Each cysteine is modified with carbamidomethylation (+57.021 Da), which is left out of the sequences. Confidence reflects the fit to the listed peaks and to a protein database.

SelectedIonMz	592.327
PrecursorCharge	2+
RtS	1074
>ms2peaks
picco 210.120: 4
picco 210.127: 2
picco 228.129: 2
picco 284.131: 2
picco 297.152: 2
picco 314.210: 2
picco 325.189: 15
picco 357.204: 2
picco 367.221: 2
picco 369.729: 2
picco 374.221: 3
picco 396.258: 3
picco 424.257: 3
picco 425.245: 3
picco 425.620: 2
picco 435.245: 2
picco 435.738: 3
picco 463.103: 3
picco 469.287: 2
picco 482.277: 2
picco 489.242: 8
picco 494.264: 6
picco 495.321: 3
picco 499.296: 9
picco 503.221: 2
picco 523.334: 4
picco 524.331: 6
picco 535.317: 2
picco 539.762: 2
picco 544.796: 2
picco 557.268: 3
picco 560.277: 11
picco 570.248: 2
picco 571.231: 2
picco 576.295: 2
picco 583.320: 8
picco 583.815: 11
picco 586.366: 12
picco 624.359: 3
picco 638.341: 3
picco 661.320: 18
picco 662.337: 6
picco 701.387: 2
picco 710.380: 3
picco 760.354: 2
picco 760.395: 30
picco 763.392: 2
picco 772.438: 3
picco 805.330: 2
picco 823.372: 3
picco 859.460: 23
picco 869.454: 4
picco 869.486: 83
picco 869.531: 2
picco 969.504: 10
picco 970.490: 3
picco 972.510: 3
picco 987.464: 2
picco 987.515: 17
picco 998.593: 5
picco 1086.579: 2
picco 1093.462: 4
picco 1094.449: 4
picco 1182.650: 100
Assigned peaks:
- 489.242: y4
- 560.277: y5 +A
- 661.320: y6 +T
- 760.395: y7 +V
- 859.460: y8 +V
- 987.515: y9 +Q
- 494.264: y9^2
- 1086.579: y10 +V
- 325.189: b3 +PVQ
- 424.257: b4 +V
- 523.334: b5 +V
- 624.359: b6 +T
- 969.504: y9-H2O
- 970.490: y9-NH3
- 396.258: a4
- 583.320: prec-H2O^2
- 583.815: prec-NH3^2
Peptide call: PVQVVTAEQGR
Confidence in the match: near certain
Other candidates: -
Modified residues: none
Chemical formula: C50H86N16O17
Intensity explained: 36%
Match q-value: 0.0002
Termini: one end was not made by the enzyme

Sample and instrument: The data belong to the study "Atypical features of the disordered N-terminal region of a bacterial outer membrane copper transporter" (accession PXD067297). Sample source (organism): Caulobacter vibrioides NA1000. Recorded for this sample: strain: NA1000; medium: PYE. Proteins were proteolysed with trypsin. The data come from timsTOF Pro.